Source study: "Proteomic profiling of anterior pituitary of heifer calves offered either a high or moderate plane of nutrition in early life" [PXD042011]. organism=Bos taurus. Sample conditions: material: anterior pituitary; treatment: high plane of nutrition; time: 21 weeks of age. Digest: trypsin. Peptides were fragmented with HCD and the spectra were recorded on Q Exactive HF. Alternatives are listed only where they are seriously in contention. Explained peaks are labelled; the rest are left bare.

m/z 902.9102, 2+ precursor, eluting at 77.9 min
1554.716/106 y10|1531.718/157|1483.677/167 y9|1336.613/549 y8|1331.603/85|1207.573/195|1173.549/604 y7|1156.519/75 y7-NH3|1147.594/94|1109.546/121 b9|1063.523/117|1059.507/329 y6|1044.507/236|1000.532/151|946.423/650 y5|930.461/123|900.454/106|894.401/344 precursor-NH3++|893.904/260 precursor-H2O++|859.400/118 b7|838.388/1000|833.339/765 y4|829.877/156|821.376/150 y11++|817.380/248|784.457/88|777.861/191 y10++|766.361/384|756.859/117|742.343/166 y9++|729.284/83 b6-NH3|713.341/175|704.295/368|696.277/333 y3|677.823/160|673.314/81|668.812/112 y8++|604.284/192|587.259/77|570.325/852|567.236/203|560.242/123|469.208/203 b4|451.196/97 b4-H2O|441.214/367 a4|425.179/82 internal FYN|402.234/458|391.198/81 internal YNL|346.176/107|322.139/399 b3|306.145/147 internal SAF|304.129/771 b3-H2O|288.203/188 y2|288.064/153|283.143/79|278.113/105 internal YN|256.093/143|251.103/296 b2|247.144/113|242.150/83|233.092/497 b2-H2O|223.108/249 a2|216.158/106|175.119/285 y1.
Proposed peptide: YSAFYNLLHC(gsh)LR (0.90)
Mods: glutathionylation on C10
Chemical formula: C80H117N21O23S2
Theoretical neutral mass: 1803.8073 Da
Error: -0.8 ppm
Explained intensity: 57%
Cleavages seen: 11 of 11
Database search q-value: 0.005
Measured neutral mass: 1803.806 Da